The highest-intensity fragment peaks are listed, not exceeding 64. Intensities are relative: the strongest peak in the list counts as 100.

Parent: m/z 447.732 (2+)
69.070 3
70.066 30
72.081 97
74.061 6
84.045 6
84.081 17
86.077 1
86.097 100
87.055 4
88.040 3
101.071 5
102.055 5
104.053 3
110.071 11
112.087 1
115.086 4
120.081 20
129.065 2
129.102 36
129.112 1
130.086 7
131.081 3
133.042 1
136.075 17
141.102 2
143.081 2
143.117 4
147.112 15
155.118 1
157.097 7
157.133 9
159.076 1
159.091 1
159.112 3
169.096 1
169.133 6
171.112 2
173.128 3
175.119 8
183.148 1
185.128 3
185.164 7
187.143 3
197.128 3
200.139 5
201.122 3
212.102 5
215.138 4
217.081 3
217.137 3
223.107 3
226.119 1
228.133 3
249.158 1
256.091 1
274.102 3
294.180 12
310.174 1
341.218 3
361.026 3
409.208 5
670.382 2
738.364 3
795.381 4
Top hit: VGDTIDFK (confidence 0.65); alternatively VGDTLDFK (confidence 0.30)
The sequence fits with Ile and with Leu.
Precursor neutral mass: 893.449 Da
Ion assignments (best match):
- 72.081: imm V
- 74.061: imm T
- 84.081: imm K-NH3
- 86.097: imm L/I
- 88.040: imm D
- 120.081: imm F
- 129.102: a(2)
- 130.086: y(1)-NH3
- 147.112: y(1)
- 157.097: b(2)
- 187.143: int(TI-CO)
- 197.128: int(TI-H2O)
- 215.138: int(TI)
- 217.081: int(DT)
- 256.091: int(GDT-H2O)
- 274.102: int(GDT)
- 294.180: y(2)
- 409.208: y(3)
- 738.364: y(6)
- 795.381: y(7)

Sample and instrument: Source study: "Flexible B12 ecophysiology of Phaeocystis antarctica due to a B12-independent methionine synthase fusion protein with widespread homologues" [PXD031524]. organism=Phaeocystis antarctica. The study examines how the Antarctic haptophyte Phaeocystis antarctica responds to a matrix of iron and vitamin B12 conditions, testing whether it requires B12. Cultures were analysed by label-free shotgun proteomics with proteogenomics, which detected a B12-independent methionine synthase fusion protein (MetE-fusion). Tryptic digests of culture proteins; trap and C18 reverse-phase nano-LC (140 min gradient) on a Q Exactive Orbitrap, data-dependent top-10 MS2, label-free. Cleaved with trypsin. Measurements were performed with Q Exactive as the instrument.